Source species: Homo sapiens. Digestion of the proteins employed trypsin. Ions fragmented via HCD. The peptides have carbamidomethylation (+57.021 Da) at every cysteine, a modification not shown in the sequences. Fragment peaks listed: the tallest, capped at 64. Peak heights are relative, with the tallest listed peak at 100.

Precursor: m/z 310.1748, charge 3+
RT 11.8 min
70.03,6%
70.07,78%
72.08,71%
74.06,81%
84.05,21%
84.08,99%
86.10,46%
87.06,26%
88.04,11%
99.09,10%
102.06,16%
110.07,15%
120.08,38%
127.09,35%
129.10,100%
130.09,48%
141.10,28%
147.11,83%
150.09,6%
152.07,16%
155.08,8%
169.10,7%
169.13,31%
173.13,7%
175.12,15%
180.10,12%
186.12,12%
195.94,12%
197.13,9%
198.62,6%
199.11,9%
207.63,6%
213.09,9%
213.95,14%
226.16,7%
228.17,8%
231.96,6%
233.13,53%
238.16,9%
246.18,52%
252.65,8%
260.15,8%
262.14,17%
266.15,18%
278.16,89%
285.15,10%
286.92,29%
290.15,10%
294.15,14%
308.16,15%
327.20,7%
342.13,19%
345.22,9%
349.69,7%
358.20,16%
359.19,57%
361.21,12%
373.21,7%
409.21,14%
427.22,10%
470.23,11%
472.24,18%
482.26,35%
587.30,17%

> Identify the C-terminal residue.
Lysine, K.

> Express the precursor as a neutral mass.
The m/z less the proton mass (1.00728), all multiplied by 3, is 927.503 Da.

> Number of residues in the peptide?
8 residues long.

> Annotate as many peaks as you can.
{"y1 +K": 147.11, "y1++": 74.06, "y2 +V": 246.18, "y3 +D": 361.21, "y5 +PE": 587.30, "y5++": 294.15, "y6++ +K": 358.20, "y1-H2O": 129.10, "y1-NH3": 130.09, "y2-H2O": 228.17, "y4-H2O": 472.24, "y5-H2O++": 285.15, "y6-NH3++": 349.69, "a1": 87.06, "a2": 186.12, "internal PED": 342.13, "internal KPED": 470.23, "P immonium": 70.07, "V immonium": 72.08, "E-H2O immonium": 84.05, "K-NH3 immonium": 84.08, "D immonium": 88.04, "E immonium": 102.06}

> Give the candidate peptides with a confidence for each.
1) NVKPEDVK: firm